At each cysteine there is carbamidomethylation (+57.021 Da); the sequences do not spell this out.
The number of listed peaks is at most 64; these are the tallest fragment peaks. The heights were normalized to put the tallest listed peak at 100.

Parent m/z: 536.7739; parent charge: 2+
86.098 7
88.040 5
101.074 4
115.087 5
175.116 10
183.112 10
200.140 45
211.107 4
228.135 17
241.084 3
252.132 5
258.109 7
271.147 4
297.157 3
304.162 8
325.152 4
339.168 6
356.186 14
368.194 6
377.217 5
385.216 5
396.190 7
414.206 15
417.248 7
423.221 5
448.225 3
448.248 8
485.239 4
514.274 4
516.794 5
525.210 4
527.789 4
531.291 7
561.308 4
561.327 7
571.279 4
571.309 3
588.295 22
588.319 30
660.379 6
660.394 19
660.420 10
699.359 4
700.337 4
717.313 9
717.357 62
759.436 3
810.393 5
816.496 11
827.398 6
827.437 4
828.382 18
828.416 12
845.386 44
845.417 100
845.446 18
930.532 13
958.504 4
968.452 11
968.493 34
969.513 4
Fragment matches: [(175.12, "y1 +R"), (304.16, "y2 +E"), (417.25, "y3 +L"), (531.29, "y4 +N"), (588.32, "y5 +G"), (717.36, "y6 +E"), (845.42, "y7 +Q"), (958.50, "y8 +L"), (228.14, "b2 +NL"), (485.24, "b4 +QE"), (514.27, "y4-NH3"), (571.28, "y5-NH3"), (699.36, "y6-H2O"), (700.34, "y6-NH3"), (827.40, "y7-H2O"), (828.38, "y7-NH3"), (414.21, "y7-H2O^2+"), (211.11, "b2-NH3"), (339.17, "b3-NH3"), (200.14, "a2"), (258.11, "internal-QE"), (86.10, "Imm-L/I")]
Potential peptides:
1) NLQEGNLER (0.99)
Modified residues: none | Elemental formula: C43H73N15O17 | Matched intensity: 51% | Cleavages seen: 8 of 8 | Source protein: Transmembrane emp24 domain-containing protein 1 (TMED1, Q13445) | Taxon: Homo sapiens | Neutral mass: 1071.533 Da | Stretches of unproven order: none

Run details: The sample derives from Homo sapiens. Sample conditions: strain: 585A1 induced pluripotent stem cell line; material: cells. Proteolysis was carried out with trypsin. MS instrument: TripleTOF 5600.